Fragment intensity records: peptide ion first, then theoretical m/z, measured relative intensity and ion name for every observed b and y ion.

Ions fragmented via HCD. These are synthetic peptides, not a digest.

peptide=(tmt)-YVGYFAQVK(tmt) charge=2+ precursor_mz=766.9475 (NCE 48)
Mz=376.276 | h=0.480 | ion=y1,
Mz=393.234 | h=1.000 | ion=b1,
Mz=475.344 | h=0.260 | ion=y2,
Mz=492.302 | h=0.360 | ion=b2,
Mz=549.323 | h=0.550 | ion=b3,
Mz=603.403 | h=0.090 | ion=y3,
Mz=674.440 | h=0.110 | ion=y4,
Mz=712.387 | h=0.380 | ion=b4,
Mz=821.508 | h=0.070 | ion=y5,
Mz=859.455 | h=0.220 | ion=b5,
Mz=930.492 | h=0.110 | ion=b6

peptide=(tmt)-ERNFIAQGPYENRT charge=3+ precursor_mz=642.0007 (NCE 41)
Mz=120.066 | h=0.120 | ion=y1,
Mz=276.167 | h=0.080 | ion=y2,
Mz=388.716 | h=0.470 | ion=b4++,
Mz=390.210 | h=0.650 | ion=y3,
Mz=445.258 | h=0.150 | ion=b5++,
Mz=480.777 | h=0.270 | ion=b6++,
Mz=519.252 | h=0.090 | ion=y4,
Mz=544.806 | h=0.440 | ion=b7++,
Mz=573.317 | h=1.000 | ion=b8++,
Mz=621.843 | h=0.180 | ion=b9++,
Mz=682.315 | h=0.180 | ion=y5,
Mz=703.375 | h=0.310 | ion=b10++,
Mz=767.896 | h=0.260 | ion=b11++,
Mz=776.425 | h=0.090 | ion=b4,
Mz=779.368 | h=0.260 | ion=y6,
Mz=824.918 | h=0.240 | ion=b12++,
Mz=836.390 | h=0.490 | ion=y7,
Mz=960.546 | h=0.100 | ion=b6,
Mz=964.448 | h=0.210 | ion=y8,
Mz=1035.485 | h=0.250 | ion=y9,
Mz=1088.605 | h=0.050 | ion=b7,
Mz=1145.626 | h=0.090 | ion=b8,
Mz=1148.569 | h=0.050 | ion=y10

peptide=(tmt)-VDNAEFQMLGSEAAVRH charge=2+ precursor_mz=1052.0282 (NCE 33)
Mz=156.077 | h=0.385 | ion=y1,
Mz=312.178 | h=0.077 | ion=y2,
Mz=329.239 | h=0.539 | ion=b1,
Mz=444.266 | h=1.000 | ion=b2,
Mz=553.320 | h=0.308 | ion=y5,
Mz=558.308 | h=0.308 | ion=b3,
Mz=629.346 | h=0.308 | ion=b4,
Mz=758.388 | h=0.615 | ion=b5,
Mz=826.417 | h=0.308 | ion=y8,
Mz=905.457 | h=0.231 | ion=b6,
Mz=939.501 | h=0.231 | ion=y9,
Mz=974.493 | h=0.692 | ion=b16++,
Mz=1033.515 | h=0.385 | ion=b7,
Mz=1070.541 | h=0.154 | ion=y10,
Mz=1164.556 | h=0.231 | ion=b8,
Mz=1198.600 | h=0.154 | ion=y11,
Mz=1277.640 | h=0.231 | ion=b9,
Mz=1345.668 | h=0.231 | ion=y12,
Mz=1474.711 | h=0.154 | ion=y13,
Mz=1545.748 | h=0.077 | ion=y14,
Mz=1550.736 | h=0.077 | ion=b12,
Mz=1659.791 | h=0.231 | ion=y15,
Mz=1774.818 | h=0.077 | ion=y16

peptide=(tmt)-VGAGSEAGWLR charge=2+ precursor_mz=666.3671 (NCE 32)
Mz=175.119 | h=0.600 | ion=y1,
Mz=288.203 | h=0.050 | ion=y2,
Mz=329.239 | h=0.540 | ion=b1,
Mz=386.260 | h=0.140 | ion=b2,
Mz=457.297 | h=0.170 | ion=b3,
Mz=474.282 | h=0.030 | ion=y3,
Mz=514.319 | h=0.040 | ion=b4,
Mz=531.304 | h=0.040 | ion=y4,
Mz=601.351 | h=0.070 | ion=b5,
Mz=602.341 | h=0.560 | ion=y5,
Mz=730.393 | h=0.450 | ion=b6,
Mz=731.383 | h=0.130 | ion=y6,
Mz=801.430 | h=0.200 | ion=b7,
Mz=818.416 | h=0.030 | ion=y7,
Mz=858.452 | h=0.590 | ion=b8,
Mz=875.437 | h=0.200 | ion=y8,
Mz=946.474 | h=0.110 | ion=y9,
Mz=1003.496 | h=1.000 | ion=y10,
Mz=1044.531 | h=0.420 | ion=b9,
Mz=1157.615 | h=0.280 | ion=b10

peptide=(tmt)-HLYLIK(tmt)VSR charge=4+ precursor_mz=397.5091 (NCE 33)
Mz=175.119 | h=0.130 | ion=y1,
Mz=184.118 | h=0.100 | ion=b1++,
Mz=240.660 | h=0.040 | ion=b2++,
Mz=262.151 | h=0.030 | ion=y2,
Mz=322.192 | h=0.060 | ion=b3++,
Mz=359.742 | h=0.330 | ion=y4++,
Mz=361.219 | h=0.060 | ion=y3,
Mz=367.229 | h=0.810 | ion=b1,
Mz=378.734 | h=0.010 | ion=b4++,
Mz=416.284 | h=0.620 | ion=y5++,
Mz=472.826 | h=1.000 | ion=y6++,
Mz=480.313 | h=0.430 | ion=b2,
Mz=554.358 | h=0.430 | ion=y7++,
Mz=610.900 | h=0.040 | ion=y8++,
Mz=643.377 | h=0.100 | ion=b3,
Mz=756.461 | h=0.020 | ion=b4

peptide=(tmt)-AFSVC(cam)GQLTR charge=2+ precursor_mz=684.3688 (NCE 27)
Mz=175.119 | h=0.920 | ion=y1,
Mz=301.207 | h=1.000 | ion=b1,
Mz=448.276 | h=0.570 | ion=b2,
Mz=535.308 | h=0.460 | ion=b3,
Mz=574.331 | h=0.150 | ion=y5,
Mz=634.376 | h=0.480 | ion=b4,
Mz=734.361 | h=0.340 | ion=y6,
Mz=794.407 | h=0.340 | ion=b5,
Mz=833.430 | h=0.260 | ion=y7,
Mz=920.462 | h=0.550 | ion=y8,
Mz=979.487 | h=0.460 | ion=b7,
Mz=1067.530 | h=0.730 | ion=y9,
Mz=1092.571 | h=0.250 | ion=b8,
Mz=1193.619 | h=0.230 | ion=b9

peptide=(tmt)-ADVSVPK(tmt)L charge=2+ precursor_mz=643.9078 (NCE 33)
Mz=301.207 | h=0.240 | ion=b1,
Mz=416.234 | h=0.810 | ion=b2,
Mz=489.360 | h=0.030 | ion=y2,
Mz=515.303 | h=0.220 | ion=b3,
Mz=578.361 | h=0.320 | ion=b7++,
Mz=586.413 | h=1.000 | ion=y3,
Mz=602.335 | h=0.270 | ion=b4,
Mz=685.481 | h=0.080 | ion=y4,
Mz=701.403 | h=0.450 | ion=b5,
Mz=772.513 | h=0.140 | ion=y5,
Mz=871.581 | h=0.150 | ion=y6,
Mz=986.608 | h=0.070 | ion=y7

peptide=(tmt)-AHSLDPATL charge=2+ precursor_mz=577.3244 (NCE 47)
Mz=132.102 | h=0.130 | ion=y1,
Mz=233.150 | h=0.230 | ion=y2,
Mz=301.207 | h=0.590 | ion=b1,
Mz=319.695 | h=0.060 | ion=b4++,
Mz=377.208 | h=1.000 | ion=b5++,
Mz=401.239 | h=0.010 | ion=y4,
Mz=425.735 | h=0.020 | ion=b6++,
Mz=438.266 | h=0.790 | ion=b2,
Mz=525.298 | h=0.640 | ion=b3,
Mz=638.382 | h=0.120 | ion=b4,
Mz=753.409 | h=0.640 | ion=b5

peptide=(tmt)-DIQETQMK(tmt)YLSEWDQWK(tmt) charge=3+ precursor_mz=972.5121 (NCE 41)
Mz=345.197 | h=1.000 | ion=b1,
Mz=376.276 | h=0.650 | ion=y1,
Mz=458.281 | h=0.330 | ion=b2,
Mz=562.355 | h=0.340 | ion=y2,
Mz=586.340 | h=0.360 | ion=b3,
Mz=690.414 | h=0.330 | ion=y3,
Mz=715.382 | h=0.250 | ion=b4,
Mz=716.897 | h=0.250 | ion=b8++,
Mz=798.429 | h=0.180 | ion=b9++,
Mz=805.441 | h=0.130 | ion=y4,
Mz=816.430 | h=0.160 | ion=b5,
Mz=944.489 | h=0.190 | ion=b6,
Mz=991.520 | h=0.100 | ion=y5,
Mz=1075.529 | h=0.140 | ion=b7,
Mz=1207.594 | h=0.100 | ion=y7

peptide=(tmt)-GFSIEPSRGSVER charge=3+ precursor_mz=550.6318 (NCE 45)
Mz=175.119 | h=0.910 | ion=y1,
Mz=202.119 | h=0.050 | ion=y3++,
Mz=287.192 | h=0.180 | ion=b1,
Mz=304.162 | h=0.050 | ion=y2,
Mz=352.196 | h=0.030 | ion=y6++,
Mz=395.712 | h=0.020 | ion=y7++,
Mz=403.230 | h=0.040 | ion=y3,
Mz=434.260 | h=0.350 | ion=b2,
Mz=444.238 | h=0.320 | ion=y8++,
Mz=490.262 | h=0.060 | ion=y4,
Mz=508.760 | h=0.010 | ion=y9++,
Mz=521.292 | h=1.000 | ion=b3,
Mz=547.283 | h=0.280 | ion=y5,
Mz=565.302 | h=0.020 | ion=y10++,
Mz=580.817 | h=0.010 | ion=b9++,
Mz=608.818 | h=0.030 | ion=y11++,
Mz=624.333 | h=0.040 | ion=b10++,
Mz=634.376 | h=0.250 | ion=b4,
Mz=673.867 | h=0.010 | ion=b11++,
Mz=682.352 | h=0.020 | ion=y12++,
Mz=738.388 | h=0.040 | ion=b12++,
Mz=763.419 | h=0.230 | ion=b5,
Mz=887.469 | h=0.020 | ion=y8,
Mz=947.504 | h=0.010 | ion=b7,
Mz=1160.626 | h=0.010 | ion=b9